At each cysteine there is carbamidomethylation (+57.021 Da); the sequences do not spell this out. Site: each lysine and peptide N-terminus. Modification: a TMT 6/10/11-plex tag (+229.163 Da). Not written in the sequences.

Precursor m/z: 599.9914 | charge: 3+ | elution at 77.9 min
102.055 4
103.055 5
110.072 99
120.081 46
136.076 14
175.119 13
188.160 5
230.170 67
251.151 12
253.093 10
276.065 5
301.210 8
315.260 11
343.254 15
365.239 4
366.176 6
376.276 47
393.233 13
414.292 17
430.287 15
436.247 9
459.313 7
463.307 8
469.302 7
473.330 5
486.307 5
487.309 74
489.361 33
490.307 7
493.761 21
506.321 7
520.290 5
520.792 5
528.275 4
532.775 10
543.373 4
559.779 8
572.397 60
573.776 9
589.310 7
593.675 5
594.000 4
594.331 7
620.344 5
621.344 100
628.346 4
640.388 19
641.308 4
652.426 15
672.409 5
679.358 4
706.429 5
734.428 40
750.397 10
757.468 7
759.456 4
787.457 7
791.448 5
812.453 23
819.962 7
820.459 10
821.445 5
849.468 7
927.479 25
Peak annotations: 621.344 -> b3, 110.072 -> immonium H, 230.170 -> tag ion, 376.276 -> y1, 734.428 -> b4, 489.361 -> y2, 927.479 -> y5, 812.453 -> y4, 493.761 -> b6^2, 652.426 -> y3, 136.076 -> immonium Y, 393.233 -> b1, 251.151 -> int(LH), 532.775 -> y6^2, 253.093 -> int(HD), 436.247 -> b5^2, 573.776 -> b7^2, 589.310 -> y7^2, 506.321 -> b2, 366.176 -> int(DLH), 276.065 -> int(DC), 706.429 -> a4, 365.239 -> a1
First choice: YLDLHDCYLK (0.99)
Mods: only the fixed ones; Monoisotopic mass: 1796.9537 Da; Explained intensity: 56%; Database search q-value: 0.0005; Source protein: Splicing factor 3A subunit 3 (Sf3a3, Q9D554); Location: 139-148; Species: Mus musculus

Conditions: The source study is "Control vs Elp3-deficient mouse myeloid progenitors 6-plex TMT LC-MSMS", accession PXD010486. The sample was obtained from Mus musculus. Sample conditions: material: bone marrow myeloid progenitor cells (Lineage- Sca1- Kit+); genotypes mixed: control (Elp3 floxed) and Elp3-deficient (Elp3 floxed vav-iCre), 3 each. Cleavage enzyme: trypsin. The mass spectrometer used for acquisition was Q Exactive.